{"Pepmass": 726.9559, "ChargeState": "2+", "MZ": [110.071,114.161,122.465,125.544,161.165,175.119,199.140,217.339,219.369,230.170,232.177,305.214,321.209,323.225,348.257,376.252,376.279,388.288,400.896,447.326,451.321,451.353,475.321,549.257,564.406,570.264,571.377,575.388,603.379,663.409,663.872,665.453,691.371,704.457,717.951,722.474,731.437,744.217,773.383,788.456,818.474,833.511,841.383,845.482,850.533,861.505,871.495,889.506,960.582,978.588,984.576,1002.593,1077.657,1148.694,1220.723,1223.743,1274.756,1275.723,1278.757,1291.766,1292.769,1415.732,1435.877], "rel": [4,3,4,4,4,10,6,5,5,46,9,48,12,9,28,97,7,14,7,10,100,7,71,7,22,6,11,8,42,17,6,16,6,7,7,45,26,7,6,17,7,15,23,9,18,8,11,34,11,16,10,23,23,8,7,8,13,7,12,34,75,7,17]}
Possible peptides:
1. [+304.2071]-AVQQGTIK[+304.2071] (confidence 99%)
Modifications: a TMTpro tag on the N-terminus and a TMTpro tag on K8
Precursor mass error: +1.1 ppm
Bonds covered: 7 of 7
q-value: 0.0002
Protein match: Retinoid-inducible serine carboxypeptidase (Scpep1, Q920A5)
Residues: 183-190
Organism: Mus musculus
Precursor neutral mass: 1451.897 Da
Residues whose order the peaks leave open: none
Fragment matches: 305.21 cleaved tag; 348.26 a1; 376.25 b1; 447.33 a2; 451.32 y1; 475.32 b2; 564.41 y2; 575.39 a3; 603.38 b3; 665.45 y3; 704.46 y4-H2O; 717.95 p-H2O^2; 722.47 y4; 731.44 b4; 788.46 b5; 833.51 y5-NH3; 850.53 y5; 871.50 b6-H2O; 889.51 b6; 960.58 y6-H2O; 978.59 y6; 984.58 b7-H2O; 1002.59 b7; 1077.66 y7

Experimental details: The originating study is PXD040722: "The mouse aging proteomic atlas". The sample was obtained from Mus musculus. Conditions of this sample: strain: C57BL/6J; genotype: wild type; mixed in run: ages 6, 15, 24 and 30 months. The digesting enzyme was trypsin. The peptides were measured on Orbitrap Fusion Lumos.